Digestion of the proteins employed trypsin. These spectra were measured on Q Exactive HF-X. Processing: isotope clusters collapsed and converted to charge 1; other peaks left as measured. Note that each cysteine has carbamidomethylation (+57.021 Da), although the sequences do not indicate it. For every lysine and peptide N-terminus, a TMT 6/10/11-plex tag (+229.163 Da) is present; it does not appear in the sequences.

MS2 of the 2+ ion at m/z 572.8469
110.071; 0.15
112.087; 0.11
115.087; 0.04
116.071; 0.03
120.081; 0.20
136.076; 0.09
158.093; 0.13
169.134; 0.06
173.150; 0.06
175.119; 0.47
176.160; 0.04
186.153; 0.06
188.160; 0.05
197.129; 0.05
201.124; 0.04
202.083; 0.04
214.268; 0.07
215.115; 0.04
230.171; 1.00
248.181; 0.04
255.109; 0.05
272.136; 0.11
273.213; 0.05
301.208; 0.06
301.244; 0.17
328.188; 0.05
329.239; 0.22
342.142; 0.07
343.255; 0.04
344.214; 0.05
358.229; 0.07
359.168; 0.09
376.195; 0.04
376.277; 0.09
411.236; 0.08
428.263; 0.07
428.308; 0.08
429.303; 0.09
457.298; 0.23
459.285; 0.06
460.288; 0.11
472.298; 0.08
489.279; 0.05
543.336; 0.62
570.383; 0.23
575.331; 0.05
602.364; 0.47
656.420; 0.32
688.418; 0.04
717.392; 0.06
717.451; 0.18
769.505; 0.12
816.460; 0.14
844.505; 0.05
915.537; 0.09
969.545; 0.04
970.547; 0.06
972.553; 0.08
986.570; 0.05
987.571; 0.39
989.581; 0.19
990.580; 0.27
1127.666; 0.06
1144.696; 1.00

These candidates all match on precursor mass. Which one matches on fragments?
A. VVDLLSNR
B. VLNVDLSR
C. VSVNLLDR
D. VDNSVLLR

The answer is A, VVDLLSNR. Totals of matched b and y ions: 11 for A, 3 for B, 3 for C and 3 for D.

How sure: high
Marked peaks: tag ion at 230.171 | p+ at 1144.696 | b3+ at 543.336 | y1+ at 175.119 | y5+ at 602.364 | b4+ at 656.420 | b1+ at 329.239 | a1+ at 301.244 | y7+ at 816.460 | y1-NH3+ at 158.093 | b5+ at 769.505 | imm R-NH3 at 112.087 | y2-NH3+ at 272.136 | y3-NH3+ at 359.168 | b2+ at 428.308 | y6+ at 717.392 | int VDL at 328.188 | y4+ at 489.279 | y3+ at 376.195